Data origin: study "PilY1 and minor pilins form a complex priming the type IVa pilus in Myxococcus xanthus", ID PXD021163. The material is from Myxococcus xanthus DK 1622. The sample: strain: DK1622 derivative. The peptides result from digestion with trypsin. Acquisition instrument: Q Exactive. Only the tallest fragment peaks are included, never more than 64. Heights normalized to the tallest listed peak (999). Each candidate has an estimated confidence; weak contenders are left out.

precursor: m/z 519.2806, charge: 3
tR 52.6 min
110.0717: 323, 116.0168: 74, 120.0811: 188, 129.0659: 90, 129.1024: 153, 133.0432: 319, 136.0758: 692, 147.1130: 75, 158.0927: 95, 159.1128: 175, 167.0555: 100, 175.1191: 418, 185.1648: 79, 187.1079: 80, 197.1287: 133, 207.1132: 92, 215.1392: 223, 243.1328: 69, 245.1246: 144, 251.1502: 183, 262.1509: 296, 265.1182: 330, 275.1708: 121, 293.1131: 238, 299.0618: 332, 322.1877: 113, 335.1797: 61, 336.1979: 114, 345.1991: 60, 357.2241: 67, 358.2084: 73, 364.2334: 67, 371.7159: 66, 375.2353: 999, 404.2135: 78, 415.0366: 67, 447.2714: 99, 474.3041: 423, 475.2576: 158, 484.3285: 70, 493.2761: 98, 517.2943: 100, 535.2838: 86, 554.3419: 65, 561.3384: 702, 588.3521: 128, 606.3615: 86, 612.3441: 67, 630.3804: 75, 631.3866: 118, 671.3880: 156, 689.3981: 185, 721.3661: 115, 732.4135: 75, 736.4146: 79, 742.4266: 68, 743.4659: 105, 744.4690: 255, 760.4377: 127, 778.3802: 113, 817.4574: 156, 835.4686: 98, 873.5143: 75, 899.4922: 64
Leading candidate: EILHLTAGC[Carbamidomethyl]SVISR (near certain)
Molecular formula: C66H114N20O21S | Calculated monoisotopic mass: 1554.8188 Da | Precursor error: +0.7 ppm | Intensity explained: 54% | Backbone bonds with an ion: 9 of 13 | Protein match: Asparagine--tRNA ligase (asnS, Q1DA04) | Location: 64-77 | Observed mass: 1554.820 Da | Order not shown by the fragments: E1-I2, L3-H4, T6-G8
Fragment annotation: 175.1191 -> y1 +R | 262.1509 -> y2 +S | 375.2353 -> y3 +I | 474.3041 -> y4 +V | 561.3384 -> y5 +S | 721.3661 -> y6 +C[Carbamidomethyl] | 243.1328 -> b2 +EI | 493.2761 -> b4 +LH | 606.3615 -> b5 +L | 835.4686 -> b8 +TAG | 158.0927 -> y1-NH3 | 245.1246 -> y2-NH3 | 357.2241 -> y3-H2O | 358.2084 -> y3-NH3 | 588.3521 -> b5-H2O | 689.3981 -> b6-H2O | 345.1991 -> b6-H2O++ | 760.4377 -> b7-H2O | 817.4574 -> b8-H2O | 215.1392 -> a2 | 129.0659 -> int. AG | 159.1128 -> int. SV-CO | 187.1079 -> int. SV | 251.1502 -> int. LH | 364.2334 -> int. ILH | 110.0717 -> imm(H) | 133.0432 -> imm(C(cam))